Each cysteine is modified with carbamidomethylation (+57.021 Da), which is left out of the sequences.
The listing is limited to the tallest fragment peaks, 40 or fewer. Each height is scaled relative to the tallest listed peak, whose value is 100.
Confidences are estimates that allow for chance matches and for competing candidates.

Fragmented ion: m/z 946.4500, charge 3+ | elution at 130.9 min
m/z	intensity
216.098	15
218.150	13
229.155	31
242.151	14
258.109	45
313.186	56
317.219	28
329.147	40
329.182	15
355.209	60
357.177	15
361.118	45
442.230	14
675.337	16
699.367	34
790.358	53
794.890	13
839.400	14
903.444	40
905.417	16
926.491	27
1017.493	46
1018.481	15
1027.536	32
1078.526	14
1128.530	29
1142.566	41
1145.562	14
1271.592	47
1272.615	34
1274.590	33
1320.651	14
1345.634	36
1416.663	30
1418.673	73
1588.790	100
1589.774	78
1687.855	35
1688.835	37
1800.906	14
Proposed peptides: {"ALQEACEAYLVGLFEDTNLCAIHAK isolated at M+1": 0.90}
PTMs: only the fixed ones; Monoisotopic mass: 2835.3572 Da; Explained intensity: 58%; Bond coverage: 14 of 24; Protein: Histone H3.1 (H3C1, P68431); Organism: Homo sapiens
Fragment assignments: internal-TN (216.098), y2 (218.150), internal-LQ (242.151), internal-QE (258.109), b3 (313.186), internal-QEA (329.147), internal-TNL (329.182), y3 (355.209), internal-EAC (361.118), b4 (442.230), y6 (699.367), y14²⁺ (794.890), y8 (926.491), y9 (1027.536), y10 (1142.566), y11 (1271.592), b24²⁺ (1345.634), b13 (1418.673), y14 (1588.790), y15 (1687.855), y16 (1800.906)

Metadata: In terms of species, the sample is from Homo sapiens. The sample: material: cord blood-derived erythroid cells; fraction: SCX fraction 3; method: Q Exactive, label-free. Fragmented using HCD.